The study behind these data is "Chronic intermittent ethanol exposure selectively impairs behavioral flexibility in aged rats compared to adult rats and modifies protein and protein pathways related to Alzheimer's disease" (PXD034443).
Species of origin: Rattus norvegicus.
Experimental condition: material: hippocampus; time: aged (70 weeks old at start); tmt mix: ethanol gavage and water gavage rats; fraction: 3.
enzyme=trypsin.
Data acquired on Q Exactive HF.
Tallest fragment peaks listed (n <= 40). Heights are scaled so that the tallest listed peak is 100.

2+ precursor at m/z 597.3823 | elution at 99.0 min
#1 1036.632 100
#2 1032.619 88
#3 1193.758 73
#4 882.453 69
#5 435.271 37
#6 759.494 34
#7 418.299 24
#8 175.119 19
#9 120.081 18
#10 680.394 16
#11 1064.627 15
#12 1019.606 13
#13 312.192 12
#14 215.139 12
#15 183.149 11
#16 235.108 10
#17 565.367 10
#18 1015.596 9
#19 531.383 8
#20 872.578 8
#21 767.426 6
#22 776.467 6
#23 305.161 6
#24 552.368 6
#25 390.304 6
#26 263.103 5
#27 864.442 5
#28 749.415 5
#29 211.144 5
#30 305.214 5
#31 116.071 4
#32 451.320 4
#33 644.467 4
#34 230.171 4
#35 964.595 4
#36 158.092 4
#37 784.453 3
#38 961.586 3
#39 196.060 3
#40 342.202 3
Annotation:
y1	175.119
y3	435.271
y6	776.467
b1	418.299
b2	531.383
b3	644.467
b4	759.494
b5	872.578
y1-NH3	158.092
y2-NH3	305.161
a1	390.304
precursor	1193.758
LLD internal	342.202
immonium F	120.081
intact tag	305.214
Proposed sequence: [TMTpro]-LLLDLFR
Probability: 99%
Other contenders: none close
Modifications: a TMTpro tag on the N-terminus
Elemental formula: C51[13C]7H97N11[15N]2O13
Mass error: -0.3 ppm
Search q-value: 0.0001
Stretches of unproven order: none